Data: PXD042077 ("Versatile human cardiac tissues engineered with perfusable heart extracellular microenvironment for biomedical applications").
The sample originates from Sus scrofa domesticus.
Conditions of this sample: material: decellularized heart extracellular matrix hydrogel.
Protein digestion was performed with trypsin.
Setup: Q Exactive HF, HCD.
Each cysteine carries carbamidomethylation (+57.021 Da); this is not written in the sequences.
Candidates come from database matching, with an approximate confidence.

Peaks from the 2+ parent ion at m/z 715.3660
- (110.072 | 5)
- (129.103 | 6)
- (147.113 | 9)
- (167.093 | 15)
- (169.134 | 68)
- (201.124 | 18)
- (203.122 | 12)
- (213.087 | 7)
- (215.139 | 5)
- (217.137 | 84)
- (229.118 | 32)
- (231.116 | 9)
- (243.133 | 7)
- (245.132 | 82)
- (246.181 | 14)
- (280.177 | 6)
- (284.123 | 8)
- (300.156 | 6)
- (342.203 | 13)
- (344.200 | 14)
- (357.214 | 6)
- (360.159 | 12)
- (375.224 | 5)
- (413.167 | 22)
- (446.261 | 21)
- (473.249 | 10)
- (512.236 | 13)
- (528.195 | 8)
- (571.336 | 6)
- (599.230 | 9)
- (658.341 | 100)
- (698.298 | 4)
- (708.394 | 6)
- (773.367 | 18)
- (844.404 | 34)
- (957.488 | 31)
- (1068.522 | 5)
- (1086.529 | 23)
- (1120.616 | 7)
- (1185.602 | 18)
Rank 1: LMVELADPDAEVK
P(correct): 0.99
Modified residues: none
Monoisotopic mass: 1428.7170 Da
Precursor mass error: +0.3 ppm
Matched intensity: 82%
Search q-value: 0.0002
Ion assignments:
147.113	y1
246.181	y2
375.224	y3
446.261	y4
658.341	y6
773.367	y7
844.404	y8
957.488	y9
1086.529	y10
1185.602	y11
245.132	b2
344.200	b3
129.103	y1-H2O
357.214	y3-H2O
1068.522	y10-H2O
217.137	a2
201.124	internal VE-CO
203.122	internal MV-CO
213.087	internal DP
215.139	internal EL-CO
229.118	internal VE
231.116	internal MV
243.133	internal EL
284.123	internal ADP
300.156	internal LAD
342.203	internal VEL
360.159	internal MVE
413.167	internal PDAE
512.236	internal PDAEV